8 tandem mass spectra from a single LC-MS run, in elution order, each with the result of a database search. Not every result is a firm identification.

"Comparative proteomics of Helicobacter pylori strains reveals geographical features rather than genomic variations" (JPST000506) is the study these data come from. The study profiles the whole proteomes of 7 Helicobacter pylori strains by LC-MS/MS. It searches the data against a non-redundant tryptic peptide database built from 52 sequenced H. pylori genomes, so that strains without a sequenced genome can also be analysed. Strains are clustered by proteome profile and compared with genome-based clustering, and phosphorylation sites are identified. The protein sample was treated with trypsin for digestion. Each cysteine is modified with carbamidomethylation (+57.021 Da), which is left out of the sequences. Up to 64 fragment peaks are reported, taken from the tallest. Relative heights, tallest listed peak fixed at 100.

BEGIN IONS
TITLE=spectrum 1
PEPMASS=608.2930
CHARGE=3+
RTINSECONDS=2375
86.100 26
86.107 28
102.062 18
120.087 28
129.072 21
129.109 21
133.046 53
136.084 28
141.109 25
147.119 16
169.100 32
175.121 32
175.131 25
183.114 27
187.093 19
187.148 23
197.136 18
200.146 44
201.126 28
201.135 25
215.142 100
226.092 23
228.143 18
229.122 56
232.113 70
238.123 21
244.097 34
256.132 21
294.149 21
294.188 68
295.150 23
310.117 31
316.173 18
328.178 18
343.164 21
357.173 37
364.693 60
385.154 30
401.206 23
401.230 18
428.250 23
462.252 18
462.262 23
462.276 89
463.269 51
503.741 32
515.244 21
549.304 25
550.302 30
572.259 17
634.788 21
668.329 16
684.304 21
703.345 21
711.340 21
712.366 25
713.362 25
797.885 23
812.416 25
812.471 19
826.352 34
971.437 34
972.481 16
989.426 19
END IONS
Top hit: VENIVFDYN[Deamidated]GRNPER, leaning, 65% or another sequence or form, doubtful, 35%
Measured neutral mass: 1821.857 Da
Labelled peaks: y1 = 175.121 | y3 = 401.206 | y4 = 515.244 | y6 2+ = 364.693 | y8 2+ = 503.741 | y10 2+ = 634.788 | y11 2+ = 684.304 | y13 2+ = 797.885 | b2 = 229.122 | b3 = 343.164 | y6-NH3 = 711.340 | y7-NH3 = 826.352 | y8-NH3 = 989.426 | b12-NH3 2+ = 703.345 | a2 = 201.126 | internal GRN = 328.178 | internal ENI = 357.173

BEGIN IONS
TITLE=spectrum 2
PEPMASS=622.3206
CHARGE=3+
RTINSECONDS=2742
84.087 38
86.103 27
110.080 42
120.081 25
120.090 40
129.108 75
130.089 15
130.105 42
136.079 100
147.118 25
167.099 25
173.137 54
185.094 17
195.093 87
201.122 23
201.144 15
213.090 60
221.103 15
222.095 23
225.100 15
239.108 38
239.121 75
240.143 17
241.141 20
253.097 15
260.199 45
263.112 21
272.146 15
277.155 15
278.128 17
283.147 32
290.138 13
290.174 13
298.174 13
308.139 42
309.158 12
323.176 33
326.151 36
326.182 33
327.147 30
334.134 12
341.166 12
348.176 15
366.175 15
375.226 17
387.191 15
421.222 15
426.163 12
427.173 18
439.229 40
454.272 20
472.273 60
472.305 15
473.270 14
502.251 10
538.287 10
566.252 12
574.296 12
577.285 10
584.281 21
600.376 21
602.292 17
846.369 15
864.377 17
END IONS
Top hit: THSLYFDASLEKPDLK isolated at M+1, confident, 99%
Chemical formula: C85H130N20O27 | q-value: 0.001 | Species: Helicobacter pylori | Measured neutral mass: 1863.940 Da (M+1 peak) | Stretches of unproven order: T1-H2, F6-D7, A8-E11
Labelled peaks: y1 = 147.118 | y2 = 260.199 | y3 = 375.226 | y4 = 472.273 | y5 = 600.376 | b2 = 239.108 | b3 = 326.151 | b4 = 439.229 | b5 = 602.292 | b7 = 864.377 | y1-NH3 = 130.089 | y4-H2O = 454.272 | b2-H2O = 221.103 | b3-H2O = 308.139 | b4-H2O = 421.222 | b5-H2O = 584.281 | b6-H2O 2+ = 366.175 | b7-H2O = 846.369 | a5 = 574.296 | internal DASL = 387.191 | internal YFD = 426.163 | immonium F = 120.081 | y4 iso1 = 473.270

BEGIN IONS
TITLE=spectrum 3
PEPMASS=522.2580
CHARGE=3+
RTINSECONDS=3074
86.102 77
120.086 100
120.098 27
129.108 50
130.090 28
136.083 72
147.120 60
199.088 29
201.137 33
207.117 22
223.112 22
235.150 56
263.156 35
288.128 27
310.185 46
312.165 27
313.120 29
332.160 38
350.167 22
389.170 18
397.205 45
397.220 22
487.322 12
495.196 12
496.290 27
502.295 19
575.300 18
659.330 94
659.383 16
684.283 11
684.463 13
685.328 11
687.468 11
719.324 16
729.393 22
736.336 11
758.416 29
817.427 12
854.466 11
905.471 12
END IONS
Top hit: ISEAN[Deamidated]GSFVYVSYK, tentative, 45% or ISEANGSFVYVSYK isolated at M+1, tentative, 45%
Either deamidation, or the instrument picked a heavier isotope.
Measured neutral mass: 1563.752 Da
Labelled peaks (top candidate): y2 = 310.185 | y3 = 397.205 | y4 = 496.290 | y5 = 659.330 | y6 = 758.416 | y7 = 905.471 | y1-NH3 = 130.090 | b3-H2O = 312.165 | internal YVS-H2O = 332.160 | internal YVS = 350.167

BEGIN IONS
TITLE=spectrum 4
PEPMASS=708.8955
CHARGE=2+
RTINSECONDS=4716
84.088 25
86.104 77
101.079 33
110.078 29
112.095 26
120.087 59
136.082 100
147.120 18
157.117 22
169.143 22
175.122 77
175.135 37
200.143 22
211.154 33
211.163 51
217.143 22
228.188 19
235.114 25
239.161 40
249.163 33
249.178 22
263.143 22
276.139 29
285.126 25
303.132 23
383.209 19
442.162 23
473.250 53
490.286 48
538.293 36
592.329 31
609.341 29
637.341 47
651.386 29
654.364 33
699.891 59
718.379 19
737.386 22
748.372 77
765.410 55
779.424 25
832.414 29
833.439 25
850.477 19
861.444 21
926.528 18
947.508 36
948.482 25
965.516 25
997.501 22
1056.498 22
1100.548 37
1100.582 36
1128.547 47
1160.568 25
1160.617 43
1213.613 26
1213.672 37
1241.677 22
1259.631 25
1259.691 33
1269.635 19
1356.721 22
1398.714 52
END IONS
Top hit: RVYAFQISYLR isolated at M+1, confident, 99%
Chemical formula: C67H102N18O16 | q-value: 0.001 | Measured neutral mass: 1415.776 Da (M+1 peak) | Stretches of unproven order: Y3-A4
Labelled peaks: y1 = 175.122 | y4 = 538.293 | y5 = 651.386 | y6 = 779.424 | y7 = 926.528 | y9 = 1160.617 | y10 = 1259.691 | b4 = 490.286 | b5 = 637.341 | b6 = 765.410 | b6 2+ = 383.209 | b8 = 965.516 | b9 = 1128.547 | b10 = 1241.677 | b2-NH3 = 239.161 | b4-NH3 = 473.250 | b6-NH3 = 748.372 | b7-NH3 = 861.444 | b8-H2O = 947.508 | b8-NH3 = 948.482 | a2 = 228.188 | a9 = 1100.582 | a10 = 1213.672 | precursor-NH3 2+ = 699.891

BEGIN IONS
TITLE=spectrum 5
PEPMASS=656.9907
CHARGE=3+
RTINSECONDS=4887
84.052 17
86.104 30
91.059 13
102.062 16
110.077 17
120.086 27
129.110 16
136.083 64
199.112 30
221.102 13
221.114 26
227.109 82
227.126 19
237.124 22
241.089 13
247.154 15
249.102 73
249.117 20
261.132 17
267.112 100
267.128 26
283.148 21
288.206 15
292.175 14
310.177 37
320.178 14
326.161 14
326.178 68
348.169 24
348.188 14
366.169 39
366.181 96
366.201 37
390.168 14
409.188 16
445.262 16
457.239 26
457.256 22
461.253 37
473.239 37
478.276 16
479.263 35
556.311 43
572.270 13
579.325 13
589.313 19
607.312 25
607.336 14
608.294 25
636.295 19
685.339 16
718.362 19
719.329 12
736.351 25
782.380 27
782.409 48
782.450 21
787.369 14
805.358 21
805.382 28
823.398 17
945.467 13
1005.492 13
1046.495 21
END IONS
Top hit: EHVLQESVTYPEVFYK isolated at M+1, confident, 99%
Chemical formula: C92H134N20O28 | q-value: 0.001 | Species: Helicobacter pylori | Measured neutral mass: 1967.950 Da (M+1 peak) | Stretches of unproven order: E1-H2, Y15-K16
Labelled peaks: y2 = 310.177 | y3 = 457.239 | y4 = 556.311 | y5 = 685.339 | y6 = 782.409 | y7 = 945.467 | y7 2+ = 473.239 | y8 = 1046.495 | b2 = 267.112 | b3 = 366.181 | b4 = 479.263 | b5 = 607.312 | b6 = 736.351 | b7 = 823.398 | y10-NH3 2+ = 608.294 | b2-H2O = 249.102 | b3-H2O = 348.169 | b4-H2O = 461.253 | b5-H2O = 589.313 | b6-H2O = 718.362 | b6-NH3 = 719.329 | b7-H2O = 805.382 | b9-H2O = 1005.492 | a5 = 579.325 | internal YPE = 390.168 | internal HVLQ = 478.276 | internal PEVFY = 636.295

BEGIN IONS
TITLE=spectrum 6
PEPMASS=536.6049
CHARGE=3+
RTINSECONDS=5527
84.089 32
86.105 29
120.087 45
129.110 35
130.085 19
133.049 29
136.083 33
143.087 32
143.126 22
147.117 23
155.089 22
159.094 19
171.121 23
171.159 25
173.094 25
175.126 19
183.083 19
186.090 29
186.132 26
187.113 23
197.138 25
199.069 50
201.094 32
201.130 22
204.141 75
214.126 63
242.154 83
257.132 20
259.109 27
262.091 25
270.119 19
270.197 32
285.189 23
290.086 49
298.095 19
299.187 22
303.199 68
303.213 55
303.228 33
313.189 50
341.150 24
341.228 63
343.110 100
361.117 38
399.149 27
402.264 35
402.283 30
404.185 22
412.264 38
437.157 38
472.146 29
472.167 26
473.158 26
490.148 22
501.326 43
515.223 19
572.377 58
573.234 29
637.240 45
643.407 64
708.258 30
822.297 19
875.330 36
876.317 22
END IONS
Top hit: EACEFANAAAAVVVGK isolated at M+1, confident, 98%
Chemical formula: C69H111N19O23S | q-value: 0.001 | Species: Helicobacter pylori | Measured neutral mass: 1606.793 Da (M+1 peak) | Stretches of unproven order: E1-A2
Labelled peaks: y1 = 147.117 | y2 = 204.141 | y3 = 303.199 | y4 = 402.264 | y5 = 501.326 | y6 = 572.377 | y7 = 643.407 | b2 = 201.094 | b3 = 361.117 | b4 = 490.148 | b5 = 637.240 | b6 = 708.258 | b7 = 822.297 | y1-NH3 = 130.085 | y2-NH3 = 187.113 | y3-H2O = 285.189 | b2-H2O = 183.083 | b3-H2O = 343.110 | b4-H2O = 472.146 | b8-H2O = 875.330 | b8-NH3 = 876.317 | a2 = 173.094 | internal AAAV = 313.189 | internal FANA = 404.185

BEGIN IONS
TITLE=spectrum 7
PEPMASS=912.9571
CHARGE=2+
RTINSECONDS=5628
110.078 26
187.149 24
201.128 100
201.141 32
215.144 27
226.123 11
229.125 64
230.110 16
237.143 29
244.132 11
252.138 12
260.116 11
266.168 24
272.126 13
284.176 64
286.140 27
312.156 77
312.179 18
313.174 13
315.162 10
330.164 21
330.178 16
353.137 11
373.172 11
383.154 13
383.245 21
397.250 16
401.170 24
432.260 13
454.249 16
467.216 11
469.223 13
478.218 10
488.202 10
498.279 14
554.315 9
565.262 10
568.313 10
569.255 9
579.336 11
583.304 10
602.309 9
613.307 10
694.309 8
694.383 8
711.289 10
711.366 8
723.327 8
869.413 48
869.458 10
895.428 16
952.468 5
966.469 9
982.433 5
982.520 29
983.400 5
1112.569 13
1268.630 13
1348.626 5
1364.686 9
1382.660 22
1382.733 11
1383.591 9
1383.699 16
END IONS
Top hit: DLTIN[Deamidated]GVEIGTVNDVHK, tentative, 55% or DLTINGVEIGTVN[Deamidated]DVHK, doubtful, 25% or another sequence or form, doubtful, 20%
Same sequence; the site is what is uncertain.
Measured neutral mass: 1823.900 Da
Labelled peaks (top candidate): y2 = 284.176 | y3 = 383.245 | y4 = 498.279 | y6 = 711.366 | y8 = 869.458 | y9 = 982.520 | y13 = 1382.660 | b2 = 229.125 | b3 = 330.164 | y2-H2O = 266.168 | y6-NH3 = 694.383 | y13-H2O = 1364.686 | b3-H2O = 312.156 | a2 = 201.128 | internal N[Deamidated]GV = 272.126 | internal IN[Deamidated]G = 286.140 | internal N[Deamidated]GVE = 401.170

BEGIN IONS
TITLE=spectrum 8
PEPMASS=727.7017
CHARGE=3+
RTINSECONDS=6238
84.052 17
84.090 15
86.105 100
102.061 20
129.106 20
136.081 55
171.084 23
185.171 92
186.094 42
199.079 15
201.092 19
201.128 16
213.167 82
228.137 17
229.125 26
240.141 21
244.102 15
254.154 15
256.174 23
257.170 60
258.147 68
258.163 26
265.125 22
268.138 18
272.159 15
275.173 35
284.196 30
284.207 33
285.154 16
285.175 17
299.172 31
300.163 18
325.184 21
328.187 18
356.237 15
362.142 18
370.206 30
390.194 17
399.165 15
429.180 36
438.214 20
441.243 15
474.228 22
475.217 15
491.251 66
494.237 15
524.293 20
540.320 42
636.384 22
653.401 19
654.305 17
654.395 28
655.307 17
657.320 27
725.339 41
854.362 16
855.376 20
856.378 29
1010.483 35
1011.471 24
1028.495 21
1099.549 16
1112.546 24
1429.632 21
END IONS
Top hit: LVAAINAVTSETGVEAYTDQK isolated at M+1, tentative, 45% or LVAAIN[Deamidated]AVTSETGVEAYTDQK, doubtful, 10% or another sequence or form, tentative, 45%
Either deamidation, or the instrument picked a heavier isotope.
Measured neutral mass: 2180.083 Da (M+1 peak)
Labelled peaks (top candidate): y2 = 275.173 | y3 = 390.194 | y4 = 491.251 | y5 = 654.305 | y6 = 725.339 | y7 = 854.362 | y9 = 1010.483 | b2 = 213.167 | b3 = 284.196 | b7 = 653.401 | y2-NH3 = 258.147 | y4-NH3 = 474.228 | y12-H2O 2+ = 655.307 | b7-NH3 = 636.384 | a2 = 185.171 | internal AVT-H2O = 254.154 | internal AVT = 272.159 | internal NAV = 285.154 | internal AIN = 299.172 | internal AAIN = 370.206 | b7 iso1 = 654.395 | y7 iso1 = 855.376 | y9 iso1 = 1011.471